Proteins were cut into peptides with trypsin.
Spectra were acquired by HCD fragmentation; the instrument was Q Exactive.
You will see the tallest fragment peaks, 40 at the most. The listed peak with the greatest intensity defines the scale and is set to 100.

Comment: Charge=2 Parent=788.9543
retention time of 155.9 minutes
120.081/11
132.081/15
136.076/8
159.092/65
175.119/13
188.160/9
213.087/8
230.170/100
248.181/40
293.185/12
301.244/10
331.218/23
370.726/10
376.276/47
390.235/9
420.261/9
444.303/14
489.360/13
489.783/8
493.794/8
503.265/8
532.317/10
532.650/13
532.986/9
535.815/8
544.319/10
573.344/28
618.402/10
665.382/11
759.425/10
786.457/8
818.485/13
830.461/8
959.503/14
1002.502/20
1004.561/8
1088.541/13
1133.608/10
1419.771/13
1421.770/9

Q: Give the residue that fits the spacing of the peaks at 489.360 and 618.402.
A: The spacing of 129.042 matches glutamate (E), whose residue mass is 129.043.

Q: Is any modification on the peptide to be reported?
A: Yes; a TMT 6/10/11-plex tag on the N-terminus and a TMT 6/10/11-plex tag on K9.

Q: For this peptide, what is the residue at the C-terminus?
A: Lysine, written K.

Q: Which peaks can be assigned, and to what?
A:
  159.092 immonium W
  230.170 tag ion
  331.218 b1
  376.276 y1
  444.303 b2
  489.360 y2
  573.344 b3
  618.402 y3
  759.425 b4
  818.485 y5
  830.461 b5
  959.503 b6
  1004.561 y6
  1088.541 b7
  1133.608 y7

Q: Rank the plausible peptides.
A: (tmt)-TIEWAEEIK(tmt)
Conf.: 0.99